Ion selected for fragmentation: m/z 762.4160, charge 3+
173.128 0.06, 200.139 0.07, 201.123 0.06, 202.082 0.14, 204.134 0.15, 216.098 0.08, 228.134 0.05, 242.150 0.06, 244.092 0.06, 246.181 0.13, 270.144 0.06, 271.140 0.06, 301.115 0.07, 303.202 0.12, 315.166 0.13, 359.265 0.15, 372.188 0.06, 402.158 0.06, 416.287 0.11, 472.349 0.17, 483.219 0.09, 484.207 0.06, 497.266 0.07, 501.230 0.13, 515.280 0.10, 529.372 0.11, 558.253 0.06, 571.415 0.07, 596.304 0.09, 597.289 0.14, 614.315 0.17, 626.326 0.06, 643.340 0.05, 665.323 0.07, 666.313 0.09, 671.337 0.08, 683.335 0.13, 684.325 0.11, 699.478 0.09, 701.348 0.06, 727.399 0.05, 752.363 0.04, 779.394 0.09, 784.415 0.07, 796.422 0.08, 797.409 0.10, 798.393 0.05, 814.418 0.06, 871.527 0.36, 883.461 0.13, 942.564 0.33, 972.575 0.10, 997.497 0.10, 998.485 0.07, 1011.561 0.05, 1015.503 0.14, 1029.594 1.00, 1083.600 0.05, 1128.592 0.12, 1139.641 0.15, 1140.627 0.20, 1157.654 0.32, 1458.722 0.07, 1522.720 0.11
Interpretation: VGNTELSISNLQSAD[+57.0215]QVLLVK 0.90
Formula: C98H169N27O35
Calculated mass: 2284.2274 Da
Explained intensity: 75%
Backbone bonds with an ion: 15 of 20
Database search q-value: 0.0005
Source protein: T9SS sorting signal type C domain-containing protein (SAMN05444388_1341, A0A1M5WDX0)
Taxon: Flavobacterium johnsoniae
Annotated peaks: 246.181 (y2); 359.265 (y3); 472.349 (y4); 571.415 (y5); 699.478 (y6); 871.527 (y7); 942.564 (y8); 1029.594 (y9); 1157.654 (y10); 271.140 (b3); 372.188 (b4); 501.230 (b5); 614.315 (b6); 701.348 (b7); 1015.503 (b10); 1128.592 (b11); 1139.641 (y10-H2O); 1140.627 (y10-NH3); 727.399 (y13-H2O++); 483.219 (b5-H2O); 484.207 (b5-NH3); 596.304 (b6-H2O); 597.289 (b6-NH3); 683.335 (b7-H2O); 684.325 (b7-NH3); 796.422 (b8-H2O); 797.409 (b8-NH3); 883.461 (b9-H2O); 997.497 (b10-H2O); 998.485 (b10-NH3); 173.128 (internal LS-CO); 200.139 (internal NL-CO); 201.123 (internal LS); 202.082 (internal SN); 216.098 (internal NT); 228.134 (internal NL); 242.150 (internal LQ); 244.092 (internal AD[+57.0215]); 301.115 (internal D[+57.0215]Q); 315.166 (internal ISN)

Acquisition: The sample originates from Flavobacterium johnsoniae. Cells cross-linked with DSSO, lysed in DDM, anti-GFP agarose pull-down, short SDS-PAGE stacking, in-gel trypsin digest; nanoLC C18 50 cm, Q Exactive Plus, data-dependent top-10 HCD, label-free quantification. enzyme=trypsin. Data acquired on Q Exactive Plus. Where isotope peaks gave a fragment's charge, it was converted to its singly charged m/z.